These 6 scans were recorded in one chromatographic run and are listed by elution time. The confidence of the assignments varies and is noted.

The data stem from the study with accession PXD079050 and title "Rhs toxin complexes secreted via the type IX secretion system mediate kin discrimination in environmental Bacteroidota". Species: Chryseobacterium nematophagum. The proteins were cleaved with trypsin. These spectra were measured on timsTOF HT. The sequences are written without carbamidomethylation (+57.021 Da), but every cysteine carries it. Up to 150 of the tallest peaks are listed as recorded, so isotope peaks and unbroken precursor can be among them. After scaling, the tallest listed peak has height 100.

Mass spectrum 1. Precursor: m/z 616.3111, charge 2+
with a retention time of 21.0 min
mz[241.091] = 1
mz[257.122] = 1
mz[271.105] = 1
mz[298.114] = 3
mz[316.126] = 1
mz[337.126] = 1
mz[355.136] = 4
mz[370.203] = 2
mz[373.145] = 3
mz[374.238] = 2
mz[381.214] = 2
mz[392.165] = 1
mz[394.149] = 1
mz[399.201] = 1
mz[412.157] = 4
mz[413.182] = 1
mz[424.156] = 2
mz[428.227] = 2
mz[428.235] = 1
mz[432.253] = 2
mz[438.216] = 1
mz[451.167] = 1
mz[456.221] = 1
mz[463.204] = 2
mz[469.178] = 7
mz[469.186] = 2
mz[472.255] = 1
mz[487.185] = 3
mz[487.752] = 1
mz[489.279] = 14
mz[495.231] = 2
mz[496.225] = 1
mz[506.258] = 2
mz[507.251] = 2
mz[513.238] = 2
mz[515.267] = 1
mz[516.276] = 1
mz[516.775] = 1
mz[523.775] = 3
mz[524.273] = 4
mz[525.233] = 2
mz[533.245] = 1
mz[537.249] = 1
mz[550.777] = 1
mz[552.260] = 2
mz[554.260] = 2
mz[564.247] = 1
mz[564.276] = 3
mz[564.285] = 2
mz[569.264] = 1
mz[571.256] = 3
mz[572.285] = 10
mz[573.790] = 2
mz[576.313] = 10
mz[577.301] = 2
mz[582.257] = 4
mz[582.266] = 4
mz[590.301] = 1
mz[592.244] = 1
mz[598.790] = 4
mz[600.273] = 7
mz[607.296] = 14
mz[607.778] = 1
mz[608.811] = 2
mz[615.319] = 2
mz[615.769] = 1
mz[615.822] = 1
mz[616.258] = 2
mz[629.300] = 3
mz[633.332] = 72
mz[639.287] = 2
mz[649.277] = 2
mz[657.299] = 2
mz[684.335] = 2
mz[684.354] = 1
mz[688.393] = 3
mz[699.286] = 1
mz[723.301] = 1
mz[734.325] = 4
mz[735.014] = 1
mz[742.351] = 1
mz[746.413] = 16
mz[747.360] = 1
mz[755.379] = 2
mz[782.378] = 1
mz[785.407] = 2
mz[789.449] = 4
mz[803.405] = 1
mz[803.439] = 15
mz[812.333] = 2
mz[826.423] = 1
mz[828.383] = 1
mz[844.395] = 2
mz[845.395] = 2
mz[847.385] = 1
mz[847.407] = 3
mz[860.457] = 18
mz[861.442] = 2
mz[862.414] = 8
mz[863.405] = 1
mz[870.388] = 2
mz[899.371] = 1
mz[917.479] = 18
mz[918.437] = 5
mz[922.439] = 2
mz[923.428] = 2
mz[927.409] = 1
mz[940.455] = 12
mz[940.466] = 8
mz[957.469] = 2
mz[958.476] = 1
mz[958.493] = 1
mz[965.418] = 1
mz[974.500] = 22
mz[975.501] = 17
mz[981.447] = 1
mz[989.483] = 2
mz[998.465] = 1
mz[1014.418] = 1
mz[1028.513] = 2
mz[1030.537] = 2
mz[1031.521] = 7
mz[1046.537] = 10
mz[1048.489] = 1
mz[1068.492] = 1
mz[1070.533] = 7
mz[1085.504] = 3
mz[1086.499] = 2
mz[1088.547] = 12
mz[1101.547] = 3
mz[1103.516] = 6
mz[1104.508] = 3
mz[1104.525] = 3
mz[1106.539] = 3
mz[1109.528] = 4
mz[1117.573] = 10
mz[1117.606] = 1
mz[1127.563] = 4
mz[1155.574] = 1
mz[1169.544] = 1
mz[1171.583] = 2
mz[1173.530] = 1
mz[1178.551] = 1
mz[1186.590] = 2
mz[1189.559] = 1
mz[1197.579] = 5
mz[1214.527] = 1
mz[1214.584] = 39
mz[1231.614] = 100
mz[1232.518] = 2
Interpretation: no reliable match

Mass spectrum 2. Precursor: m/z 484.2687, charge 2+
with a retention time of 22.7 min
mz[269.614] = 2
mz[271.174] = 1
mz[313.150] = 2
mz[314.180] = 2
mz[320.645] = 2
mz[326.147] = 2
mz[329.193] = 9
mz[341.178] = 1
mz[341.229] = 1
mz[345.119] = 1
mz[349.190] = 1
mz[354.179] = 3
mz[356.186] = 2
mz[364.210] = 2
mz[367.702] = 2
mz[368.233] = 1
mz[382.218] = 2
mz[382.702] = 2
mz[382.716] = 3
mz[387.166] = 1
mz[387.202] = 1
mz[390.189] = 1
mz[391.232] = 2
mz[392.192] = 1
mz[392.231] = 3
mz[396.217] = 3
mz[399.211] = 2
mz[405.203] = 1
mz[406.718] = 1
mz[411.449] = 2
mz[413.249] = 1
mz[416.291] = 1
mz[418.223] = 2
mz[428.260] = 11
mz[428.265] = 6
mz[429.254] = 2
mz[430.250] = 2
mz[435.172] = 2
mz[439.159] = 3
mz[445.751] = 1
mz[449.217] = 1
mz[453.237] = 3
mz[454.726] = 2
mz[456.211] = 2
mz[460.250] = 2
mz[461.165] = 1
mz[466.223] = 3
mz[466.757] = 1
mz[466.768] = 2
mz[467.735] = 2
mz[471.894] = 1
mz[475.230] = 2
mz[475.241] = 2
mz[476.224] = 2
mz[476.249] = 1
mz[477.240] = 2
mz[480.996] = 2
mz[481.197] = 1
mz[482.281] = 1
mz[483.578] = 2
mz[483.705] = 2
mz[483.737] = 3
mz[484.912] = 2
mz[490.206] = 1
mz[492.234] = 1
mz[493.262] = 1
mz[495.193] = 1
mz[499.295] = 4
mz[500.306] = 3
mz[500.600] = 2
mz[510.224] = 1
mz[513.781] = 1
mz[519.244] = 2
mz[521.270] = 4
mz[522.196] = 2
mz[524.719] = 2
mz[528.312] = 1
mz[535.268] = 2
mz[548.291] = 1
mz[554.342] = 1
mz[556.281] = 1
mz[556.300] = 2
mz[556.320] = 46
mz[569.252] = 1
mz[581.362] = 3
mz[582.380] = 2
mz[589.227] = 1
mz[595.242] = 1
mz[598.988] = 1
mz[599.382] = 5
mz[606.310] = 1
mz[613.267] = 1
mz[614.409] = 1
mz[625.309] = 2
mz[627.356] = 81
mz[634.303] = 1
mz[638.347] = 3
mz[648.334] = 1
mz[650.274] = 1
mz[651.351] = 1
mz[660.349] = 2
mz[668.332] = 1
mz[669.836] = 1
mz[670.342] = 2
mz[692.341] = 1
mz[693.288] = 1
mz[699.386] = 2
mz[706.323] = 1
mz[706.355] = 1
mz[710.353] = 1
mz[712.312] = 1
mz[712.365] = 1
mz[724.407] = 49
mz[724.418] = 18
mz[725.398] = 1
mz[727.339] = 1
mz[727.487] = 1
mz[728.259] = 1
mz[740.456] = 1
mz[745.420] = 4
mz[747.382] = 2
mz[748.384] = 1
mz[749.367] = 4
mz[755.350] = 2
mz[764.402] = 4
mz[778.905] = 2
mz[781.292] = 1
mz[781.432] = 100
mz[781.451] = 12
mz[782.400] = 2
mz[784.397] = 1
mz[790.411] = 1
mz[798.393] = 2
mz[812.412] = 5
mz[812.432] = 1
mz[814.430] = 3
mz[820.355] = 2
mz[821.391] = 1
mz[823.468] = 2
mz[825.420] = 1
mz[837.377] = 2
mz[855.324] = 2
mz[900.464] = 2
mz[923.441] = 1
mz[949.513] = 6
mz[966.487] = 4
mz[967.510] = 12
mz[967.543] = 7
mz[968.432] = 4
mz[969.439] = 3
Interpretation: unknown

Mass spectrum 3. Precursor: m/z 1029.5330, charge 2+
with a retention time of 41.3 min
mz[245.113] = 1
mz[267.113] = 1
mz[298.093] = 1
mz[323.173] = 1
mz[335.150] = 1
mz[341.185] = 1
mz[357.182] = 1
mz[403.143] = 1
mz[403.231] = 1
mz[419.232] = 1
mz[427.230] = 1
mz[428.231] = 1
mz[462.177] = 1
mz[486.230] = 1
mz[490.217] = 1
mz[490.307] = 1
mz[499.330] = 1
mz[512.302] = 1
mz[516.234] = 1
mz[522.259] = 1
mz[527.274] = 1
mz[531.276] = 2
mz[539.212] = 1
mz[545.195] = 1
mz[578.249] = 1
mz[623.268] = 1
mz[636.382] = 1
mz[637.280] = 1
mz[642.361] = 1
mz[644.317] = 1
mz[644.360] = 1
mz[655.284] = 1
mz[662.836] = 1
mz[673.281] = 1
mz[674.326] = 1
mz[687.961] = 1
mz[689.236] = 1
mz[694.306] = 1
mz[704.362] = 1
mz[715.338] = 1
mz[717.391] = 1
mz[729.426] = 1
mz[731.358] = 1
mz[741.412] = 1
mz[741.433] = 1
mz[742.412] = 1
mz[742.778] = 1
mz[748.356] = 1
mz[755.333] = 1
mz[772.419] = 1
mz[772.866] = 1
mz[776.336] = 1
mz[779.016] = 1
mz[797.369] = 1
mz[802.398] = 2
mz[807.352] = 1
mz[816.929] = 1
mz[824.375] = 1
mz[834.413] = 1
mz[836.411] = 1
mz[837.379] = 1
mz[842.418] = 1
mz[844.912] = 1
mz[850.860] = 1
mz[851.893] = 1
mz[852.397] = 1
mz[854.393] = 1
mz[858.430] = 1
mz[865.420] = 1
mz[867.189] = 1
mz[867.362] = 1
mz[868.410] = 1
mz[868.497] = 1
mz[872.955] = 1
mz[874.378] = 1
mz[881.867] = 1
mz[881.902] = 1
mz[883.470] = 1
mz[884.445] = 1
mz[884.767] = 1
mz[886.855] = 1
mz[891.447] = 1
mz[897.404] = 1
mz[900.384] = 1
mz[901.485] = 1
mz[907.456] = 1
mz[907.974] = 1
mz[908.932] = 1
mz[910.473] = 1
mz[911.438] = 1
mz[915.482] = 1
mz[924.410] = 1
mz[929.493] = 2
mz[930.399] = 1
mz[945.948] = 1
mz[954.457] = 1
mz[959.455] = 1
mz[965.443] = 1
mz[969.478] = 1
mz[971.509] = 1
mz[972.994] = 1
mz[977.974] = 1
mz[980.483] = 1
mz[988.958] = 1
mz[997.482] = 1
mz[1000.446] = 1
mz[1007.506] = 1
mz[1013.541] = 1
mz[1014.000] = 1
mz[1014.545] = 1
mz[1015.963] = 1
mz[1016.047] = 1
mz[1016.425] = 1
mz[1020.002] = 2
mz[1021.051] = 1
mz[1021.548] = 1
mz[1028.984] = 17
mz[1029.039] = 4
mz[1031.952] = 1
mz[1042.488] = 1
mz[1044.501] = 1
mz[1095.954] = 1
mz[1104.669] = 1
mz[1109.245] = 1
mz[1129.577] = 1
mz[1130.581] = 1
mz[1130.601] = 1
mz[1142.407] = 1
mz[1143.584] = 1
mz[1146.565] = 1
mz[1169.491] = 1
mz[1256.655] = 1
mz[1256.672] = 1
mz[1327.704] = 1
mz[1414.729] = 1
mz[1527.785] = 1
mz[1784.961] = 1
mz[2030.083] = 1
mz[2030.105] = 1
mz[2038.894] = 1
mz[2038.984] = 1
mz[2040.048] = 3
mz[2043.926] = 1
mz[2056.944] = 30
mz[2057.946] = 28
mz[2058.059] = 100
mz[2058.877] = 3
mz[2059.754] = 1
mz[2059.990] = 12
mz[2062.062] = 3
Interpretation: not identified

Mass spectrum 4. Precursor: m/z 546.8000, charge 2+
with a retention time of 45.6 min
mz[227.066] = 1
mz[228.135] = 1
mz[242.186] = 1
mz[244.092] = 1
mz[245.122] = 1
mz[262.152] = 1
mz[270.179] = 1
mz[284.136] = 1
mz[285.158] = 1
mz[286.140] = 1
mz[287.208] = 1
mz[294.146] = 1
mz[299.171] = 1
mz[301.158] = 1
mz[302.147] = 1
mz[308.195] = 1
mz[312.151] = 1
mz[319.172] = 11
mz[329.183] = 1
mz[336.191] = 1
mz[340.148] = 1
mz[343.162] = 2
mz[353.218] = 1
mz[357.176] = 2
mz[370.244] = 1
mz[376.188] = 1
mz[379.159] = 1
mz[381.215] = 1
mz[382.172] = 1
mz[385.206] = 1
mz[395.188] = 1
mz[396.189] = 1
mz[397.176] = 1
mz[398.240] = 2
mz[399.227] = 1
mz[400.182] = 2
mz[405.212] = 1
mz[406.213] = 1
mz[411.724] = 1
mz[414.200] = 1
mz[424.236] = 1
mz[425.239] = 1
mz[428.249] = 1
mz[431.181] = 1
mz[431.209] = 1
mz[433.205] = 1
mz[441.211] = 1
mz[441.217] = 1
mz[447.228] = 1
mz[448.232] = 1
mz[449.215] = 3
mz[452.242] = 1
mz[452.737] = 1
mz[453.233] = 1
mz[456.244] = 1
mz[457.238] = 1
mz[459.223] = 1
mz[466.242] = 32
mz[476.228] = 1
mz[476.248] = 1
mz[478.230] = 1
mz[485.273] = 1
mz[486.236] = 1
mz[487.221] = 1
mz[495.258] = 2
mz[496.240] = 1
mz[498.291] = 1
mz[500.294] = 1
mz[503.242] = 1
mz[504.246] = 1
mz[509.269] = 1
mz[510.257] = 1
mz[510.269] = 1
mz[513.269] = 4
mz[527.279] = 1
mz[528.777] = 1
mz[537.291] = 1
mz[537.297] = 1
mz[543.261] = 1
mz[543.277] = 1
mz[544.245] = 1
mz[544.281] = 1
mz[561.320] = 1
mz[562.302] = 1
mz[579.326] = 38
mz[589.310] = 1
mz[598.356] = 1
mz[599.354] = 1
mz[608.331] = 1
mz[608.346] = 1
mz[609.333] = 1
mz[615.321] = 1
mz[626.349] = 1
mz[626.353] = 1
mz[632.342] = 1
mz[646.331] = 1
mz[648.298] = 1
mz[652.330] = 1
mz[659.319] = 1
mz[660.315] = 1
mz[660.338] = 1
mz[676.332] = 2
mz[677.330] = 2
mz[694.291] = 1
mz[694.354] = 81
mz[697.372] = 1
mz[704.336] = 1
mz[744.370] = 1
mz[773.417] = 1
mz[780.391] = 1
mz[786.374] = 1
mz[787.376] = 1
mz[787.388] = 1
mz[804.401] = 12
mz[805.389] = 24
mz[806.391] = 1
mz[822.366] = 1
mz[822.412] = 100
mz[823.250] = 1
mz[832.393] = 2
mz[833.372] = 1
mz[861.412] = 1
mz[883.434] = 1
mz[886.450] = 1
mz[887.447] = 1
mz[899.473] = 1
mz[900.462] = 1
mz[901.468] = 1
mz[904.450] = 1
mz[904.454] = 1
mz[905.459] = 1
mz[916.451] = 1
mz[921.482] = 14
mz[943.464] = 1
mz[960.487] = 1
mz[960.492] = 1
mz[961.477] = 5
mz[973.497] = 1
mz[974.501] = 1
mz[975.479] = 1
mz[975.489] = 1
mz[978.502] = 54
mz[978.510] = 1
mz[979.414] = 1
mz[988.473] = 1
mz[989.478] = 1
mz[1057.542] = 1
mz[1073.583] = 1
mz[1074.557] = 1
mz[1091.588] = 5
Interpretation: unassigned

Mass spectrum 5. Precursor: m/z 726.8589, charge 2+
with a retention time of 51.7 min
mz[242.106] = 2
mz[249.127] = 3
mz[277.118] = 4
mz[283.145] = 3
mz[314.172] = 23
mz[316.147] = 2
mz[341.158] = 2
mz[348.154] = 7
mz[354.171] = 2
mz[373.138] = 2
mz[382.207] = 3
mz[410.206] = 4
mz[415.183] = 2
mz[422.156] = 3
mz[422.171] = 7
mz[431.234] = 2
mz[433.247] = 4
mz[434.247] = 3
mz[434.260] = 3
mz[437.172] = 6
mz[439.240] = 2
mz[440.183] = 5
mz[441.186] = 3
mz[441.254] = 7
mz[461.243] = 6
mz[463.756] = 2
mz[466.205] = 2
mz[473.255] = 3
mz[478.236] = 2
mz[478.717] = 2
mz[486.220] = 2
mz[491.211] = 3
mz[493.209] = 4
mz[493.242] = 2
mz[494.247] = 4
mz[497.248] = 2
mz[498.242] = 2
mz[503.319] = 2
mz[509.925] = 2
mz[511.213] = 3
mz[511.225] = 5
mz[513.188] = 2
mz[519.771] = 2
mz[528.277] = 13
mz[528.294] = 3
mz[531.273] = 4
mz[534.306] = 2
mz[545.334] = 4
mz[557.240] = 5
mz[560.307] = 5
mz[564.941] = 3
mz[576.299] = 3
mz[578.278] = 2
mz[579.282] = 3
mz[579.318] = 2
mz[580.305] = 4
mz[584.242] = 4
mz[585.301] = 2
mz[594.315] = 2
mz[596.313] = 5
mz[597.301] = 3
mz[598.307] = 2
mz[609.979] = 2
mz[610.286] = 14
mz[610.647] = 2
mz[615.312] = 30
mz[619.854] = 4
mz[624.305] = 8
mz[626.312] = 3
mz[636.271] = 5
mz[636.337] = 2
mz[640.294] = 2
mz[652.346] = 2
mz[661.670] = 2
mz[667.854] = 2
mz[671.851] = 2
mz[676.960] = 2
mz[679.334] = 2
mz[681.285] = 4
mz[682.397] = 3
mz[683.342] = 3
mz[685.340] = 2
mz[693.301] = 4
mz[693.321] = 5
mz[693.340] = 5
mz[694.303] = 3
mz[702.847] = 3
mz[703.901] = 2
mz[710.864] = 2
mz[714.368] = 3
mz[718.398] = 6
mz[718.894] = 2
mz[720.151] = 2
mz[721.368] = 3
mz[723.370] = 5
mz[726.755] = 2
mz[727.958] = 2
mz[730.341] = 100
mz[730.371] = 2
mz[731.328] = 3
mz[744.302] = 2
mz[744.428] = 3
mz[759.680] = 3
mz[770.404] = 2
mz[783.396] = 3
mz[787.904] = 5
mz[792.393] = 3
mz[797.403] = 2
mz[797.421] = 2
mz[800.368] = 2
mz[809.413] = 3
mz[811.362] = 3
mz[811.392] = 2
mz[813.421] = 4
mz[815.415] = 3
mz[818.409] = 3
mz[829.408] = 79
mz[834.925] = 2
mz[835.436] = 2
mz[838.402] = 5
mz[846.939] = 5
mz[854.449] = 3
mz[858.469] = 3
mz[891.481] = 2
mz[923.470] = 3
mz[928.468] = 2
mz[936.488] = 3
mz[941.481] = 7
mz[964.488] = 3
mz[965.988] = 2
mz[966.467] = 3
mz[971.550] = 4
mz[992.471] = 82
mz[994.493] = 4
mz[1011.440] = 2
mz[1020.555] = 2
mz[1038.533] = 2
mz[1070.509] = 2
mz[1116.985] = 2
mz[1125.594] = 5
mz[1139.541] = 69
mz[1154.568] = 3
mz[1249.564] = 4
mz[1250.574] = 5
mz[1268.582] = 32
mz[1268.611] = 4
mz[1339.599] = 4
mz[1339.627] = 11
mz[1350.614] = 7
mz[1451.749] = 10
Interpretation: no confident match

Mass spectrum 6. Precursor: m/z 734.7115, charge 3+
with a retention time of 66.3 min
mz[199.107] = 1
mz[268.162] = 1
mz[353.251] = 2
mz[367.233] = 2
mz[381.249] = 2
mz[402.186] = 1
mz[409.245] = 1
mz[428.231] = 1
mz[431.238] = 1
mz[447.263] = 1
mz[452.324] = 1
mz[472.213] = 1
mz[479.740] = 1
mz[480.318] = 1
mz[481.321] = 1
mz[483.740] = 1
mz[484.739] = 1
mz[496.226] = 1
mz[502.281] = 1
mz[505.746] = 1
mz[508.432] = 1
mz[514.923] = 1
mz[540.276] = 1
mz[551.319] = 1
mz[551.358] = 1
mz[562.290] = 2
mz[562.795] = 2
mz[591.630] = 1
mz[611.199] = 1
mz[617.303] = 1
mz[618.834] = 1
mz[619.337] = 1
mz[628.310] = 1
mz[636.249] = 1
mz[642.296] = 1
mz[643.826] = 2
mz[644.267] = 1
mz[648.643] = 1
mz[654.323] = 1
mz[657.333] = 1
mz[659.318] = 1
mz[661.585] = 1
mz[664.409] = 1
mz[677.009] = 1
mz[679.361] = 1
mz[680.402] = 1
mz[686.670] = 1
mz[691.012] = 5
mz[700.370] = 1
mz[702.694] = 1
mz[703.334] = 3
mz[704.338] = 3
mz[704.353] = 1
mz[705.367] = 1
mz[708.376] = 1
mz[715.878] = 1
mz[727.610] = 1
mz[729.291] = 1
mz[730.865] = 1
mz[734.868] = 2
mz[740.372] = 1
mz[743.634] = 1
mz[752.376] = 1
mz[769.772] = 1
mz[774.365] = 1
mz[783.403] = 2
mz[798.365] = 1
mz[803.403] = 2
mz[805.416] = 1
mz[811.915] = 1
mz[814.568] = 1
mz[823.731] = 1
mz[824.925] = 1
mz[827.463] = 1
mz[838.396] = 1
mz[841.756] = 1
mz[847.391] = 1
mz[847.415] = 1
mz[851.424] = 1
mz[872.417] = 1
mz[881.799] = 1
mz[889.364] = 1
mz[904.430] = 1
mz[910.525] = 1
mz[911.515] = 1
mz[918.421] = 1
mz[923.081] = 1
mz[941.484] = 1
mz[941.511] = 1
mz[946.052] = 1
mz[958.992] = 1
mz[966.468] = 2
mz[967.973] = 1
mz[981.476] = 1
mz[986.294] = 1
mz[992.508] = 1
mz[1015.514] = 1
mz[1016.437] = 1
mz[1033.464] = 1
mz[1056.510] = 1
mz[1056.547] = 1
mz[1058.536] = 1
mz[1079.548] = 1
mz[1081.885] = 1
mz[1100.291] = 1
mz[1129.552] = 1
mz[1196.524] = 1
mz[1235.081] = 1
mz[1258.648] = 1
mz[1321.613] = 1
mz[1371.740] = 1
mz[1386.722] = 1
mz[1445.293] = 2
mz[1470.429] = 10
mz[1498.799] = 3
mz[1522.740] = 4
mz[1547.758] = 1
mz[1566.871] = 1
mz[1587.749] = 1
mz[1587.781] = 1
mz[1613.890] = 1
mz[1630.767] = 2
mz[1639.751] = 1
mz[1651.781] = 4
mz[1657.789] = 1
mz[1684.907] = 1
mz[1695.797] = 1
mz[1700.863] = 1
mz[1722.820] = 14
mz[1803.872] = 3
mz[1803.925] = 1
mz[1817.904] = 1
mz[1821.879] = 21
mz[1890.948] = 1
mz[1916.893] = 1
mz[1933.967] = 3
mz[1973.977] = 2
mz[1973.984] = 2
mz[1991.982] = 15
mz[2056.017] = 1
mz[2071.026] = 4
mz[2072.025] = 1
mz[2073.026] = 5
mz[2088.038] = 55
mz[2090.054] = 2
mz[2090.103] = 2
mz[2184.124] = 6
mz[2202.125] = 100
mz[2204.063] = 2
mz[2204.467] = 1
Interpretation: unassigned